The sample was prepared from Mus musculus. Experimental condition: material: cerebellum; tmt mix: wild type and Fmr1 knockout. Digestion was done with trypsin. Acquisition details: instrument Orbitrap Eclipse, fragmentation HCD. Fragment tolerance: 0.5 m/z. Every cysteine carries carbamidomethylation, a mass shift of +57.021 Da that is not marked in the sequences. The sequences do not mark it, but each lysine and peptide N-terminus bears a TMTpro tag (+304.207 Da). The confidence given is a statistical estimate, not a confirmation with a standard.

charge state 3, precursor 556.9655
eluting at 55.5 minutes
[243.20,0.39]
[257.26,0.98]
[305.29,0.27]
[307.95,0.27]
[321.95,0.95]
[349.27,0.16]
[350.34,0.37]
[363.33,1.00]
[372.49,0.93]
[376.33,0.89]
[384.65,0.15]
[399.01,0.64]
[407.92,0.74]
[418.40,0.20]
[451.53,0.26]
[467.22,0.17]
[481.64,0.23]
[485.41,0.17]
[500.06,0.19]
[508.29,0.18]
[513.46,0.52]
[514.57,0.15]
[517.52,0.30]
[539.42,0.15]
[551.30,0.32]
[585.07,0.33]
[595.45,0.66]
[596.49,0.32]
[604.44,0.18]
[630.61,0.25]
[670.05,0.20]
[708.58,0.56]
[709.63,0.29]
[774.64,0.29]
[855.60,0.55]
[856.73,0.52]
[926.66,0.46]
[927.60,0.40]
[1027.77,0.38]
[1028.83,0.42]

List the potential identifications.
1. AHETAFLSWFR	firm

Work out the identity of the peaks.
257.26 → b(2) 2+
305.29 → y(2)-NH3
321.95 → b(3) 2+
372.49 → b(4) 2+
376.33 → b(1)
399.01 → b(5)-H2O 2+
407.92 → b(5) 2+
481.64 → b(6) 2+
485.41 → a(2)
508.29 → y(3)
513.46 → b(2)
551.30 → precursor-H2O 3+
595.45 → y(4)
596.49 → y(4) isotope
708.58 → y(5)
709.63 → y(5) isotope
855.60 → y(6)
926.66 → y(7)
1027.77 → y(8)

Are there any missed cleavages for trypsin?
Missed sites: 0.

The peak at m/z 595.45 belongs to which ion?
The annotation at m/z 595.45 is y(4), which stands for the last 4 residues (SWFR), charge 1+.

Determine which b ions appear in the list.
b1, b2, b3, b4, b5 and b6.